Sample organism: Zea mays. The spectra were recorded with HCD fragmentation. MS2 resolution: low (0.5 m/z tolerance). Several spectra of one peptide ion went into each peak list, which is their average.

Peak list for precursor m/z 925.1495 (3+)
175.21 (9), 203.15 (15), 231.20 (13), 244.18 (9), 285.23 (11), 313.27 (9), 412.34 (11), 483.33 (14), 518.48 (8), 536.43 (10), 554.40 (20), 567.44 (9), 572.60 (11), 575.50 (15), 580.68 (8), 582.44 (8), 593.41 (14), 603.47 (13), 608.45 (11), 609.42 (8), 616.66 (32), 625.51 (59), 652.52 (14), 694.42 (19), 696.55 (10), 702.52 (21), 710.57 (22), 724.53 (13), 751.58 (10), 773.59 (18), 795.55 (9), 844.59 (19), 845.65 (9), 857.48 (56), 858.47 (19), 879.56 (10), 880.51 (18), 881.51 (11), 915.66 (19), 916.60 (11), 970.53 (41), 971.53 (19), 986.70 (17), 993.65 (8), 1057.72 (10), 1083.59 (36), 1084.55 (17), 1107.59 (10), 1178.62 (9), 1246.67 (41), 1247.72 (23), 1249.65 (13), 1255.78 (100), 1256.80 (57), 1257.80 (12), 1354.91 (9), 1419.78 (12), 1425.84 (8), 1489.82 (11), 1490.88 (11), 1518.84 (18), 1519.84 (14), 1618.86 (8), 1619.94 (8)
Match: GQNGSAGGHNGVAAAVAVPTAAAAAAVATAAAK (98%)
Modifications: none
Chemical formula: C116H193N39O40
Bonds covered: 14 of 32
Order not shown by the fragments: G1-N10, G11-A13, P19-T20, A26-A28, T29-K33
Labelled peaks: y5²⁺ 231.20, b13²⁺ or b7-H2O 554.40, b15²⁺ 625.51, y8 702.52, b17²⁺ 710.57, y9 773.59, y10 844.59, y10 isotope 845.65, b10 880.51, b10 isotope 881.51, y11 915.66, y11 isotope 916.60, y12 986.70, y13 1057.72, b13 1107.59, b14 1178.62, b15 1249.65, y15 1255.78, y15 isotope 1256.80, y16 1354.91, b17 1419.78, y17 1425.84, b18 1518.84, b18 isotope 1519.84